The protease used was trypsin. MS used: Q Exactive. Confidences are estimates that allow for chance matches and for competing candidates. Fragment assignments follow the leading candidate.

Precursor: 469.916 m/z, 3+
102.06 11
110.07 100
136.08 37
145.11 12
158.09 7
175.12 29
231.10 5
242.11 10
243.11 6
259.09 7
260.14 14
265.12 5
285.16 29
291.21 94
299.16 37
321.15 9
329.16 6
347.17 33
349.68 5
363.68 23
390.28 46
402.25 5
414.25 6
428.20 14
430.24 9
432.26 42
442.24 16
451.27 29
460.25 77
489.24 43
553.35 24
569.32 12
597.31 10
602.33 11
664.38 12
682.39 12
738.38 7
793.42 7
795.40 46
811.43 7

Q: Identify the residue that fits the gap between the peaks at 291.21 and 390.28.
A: Observed 99.07, residue mass 99.07, matched to valine (V).

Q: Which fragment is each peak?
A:
291.21,y1 +K[+144.1021]
390.28,y2 +V
553.35,y3 +Y
682.39,y4 +E
811.43,y5 +E
260.14,b1 +[+144.1021]-D
347.17,b2 +S
460.25,b3 +L
597.31,b4 +H
299.16,b4++
363.68,b5++ +E
428.20,b6++ +E
664.38,y4-H2O
793.42,y5-H2O
329.16,b2-H2O
442.24,b3-H2O
432.26,a3
569.32,a4
231.10,internal EE-CO
259.09,internal EE
102.06,imm. E
110.07,imm. H
136.08,imm. Y
145.11,whole tag

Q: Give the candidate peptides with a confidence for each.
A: {"[+144.1021]-DSLHEEYVK[+144.1021]": "99%"}

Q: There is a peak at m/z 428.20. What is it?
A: m/z 428.20: b6++, the first 6 residues (DSLHEE), charge 2+.

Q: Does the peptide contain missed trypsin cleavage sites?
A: Count: 0.